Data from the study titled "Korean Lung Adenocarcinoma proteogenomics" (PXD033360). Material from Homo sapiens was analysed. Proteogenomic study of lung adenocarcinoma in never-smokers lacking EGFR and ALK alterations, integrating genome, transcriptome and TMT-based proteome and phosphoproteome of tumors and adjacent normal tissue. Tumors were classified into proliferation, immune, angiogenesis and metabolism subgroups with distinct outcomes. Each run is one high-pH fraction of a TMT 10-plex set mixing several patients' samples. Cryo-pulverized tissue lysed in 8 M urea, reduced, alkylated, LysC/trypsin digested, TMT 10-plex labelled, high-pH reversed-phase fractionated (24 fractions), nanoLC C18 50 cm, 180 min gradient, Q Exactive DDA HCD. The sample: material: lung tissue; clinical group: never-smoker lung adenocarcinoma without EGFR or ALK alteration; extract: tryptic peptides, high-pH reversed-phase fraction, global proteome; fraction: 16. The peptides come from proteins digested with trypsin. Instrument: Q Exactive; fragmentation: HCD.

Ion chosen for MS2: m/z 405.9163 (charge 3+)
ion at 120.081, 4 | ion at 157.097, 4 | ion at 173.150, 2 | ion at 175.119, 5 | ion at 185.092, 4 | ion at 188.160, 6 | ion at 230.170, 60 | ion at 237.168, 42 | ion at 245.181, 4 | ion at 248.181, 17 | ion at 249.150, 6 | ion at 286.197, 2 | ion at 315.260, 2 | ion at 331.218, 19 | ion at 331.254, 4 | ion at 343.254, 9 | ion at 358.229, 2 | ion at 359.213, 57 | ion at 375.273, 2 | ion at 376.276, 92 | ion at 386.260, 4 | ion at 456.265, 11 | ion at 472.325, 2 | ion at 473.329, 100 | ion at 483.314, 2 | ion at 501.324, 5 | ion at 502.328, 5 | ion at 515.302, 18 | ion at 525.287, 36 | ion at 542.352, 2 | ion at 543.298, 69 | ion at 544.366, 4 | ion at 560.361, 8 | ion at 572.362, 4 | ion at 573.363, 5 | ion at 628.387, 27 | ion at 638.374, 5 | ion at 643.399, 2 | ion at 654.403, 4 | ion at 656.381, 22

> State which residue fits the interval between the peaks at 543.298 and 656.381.
The gap comes to 113.083. The residue that fits is leucine or isoleucine (L/I), residue mass 113.084.

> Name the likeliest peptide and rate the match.
[TMT6plex]-EPSLSPK[TMT6plex] (99%)

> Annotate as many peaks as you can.
y1 (376.276), y2 (473.329), y2++ (237.168), y3 (560.361), b1 (359.213), b2 (456.265), b3 (543.298), b4 (656.381), y3-H2O (542.352), b3-H2O (525.287), b4-H2O (638.374), a1 (331.218), a3 (515.302), a4 (628.387), int PS-CO (157.097), int PS (185.092), whole tag (230.170)

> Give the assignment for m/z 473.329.
What appears at m/z 473.329 is y2, namely the last 2 residues (PK), charge 1+.

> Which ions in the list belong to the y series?
y1, y2 and y3.

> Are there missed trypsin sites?
Count: 0.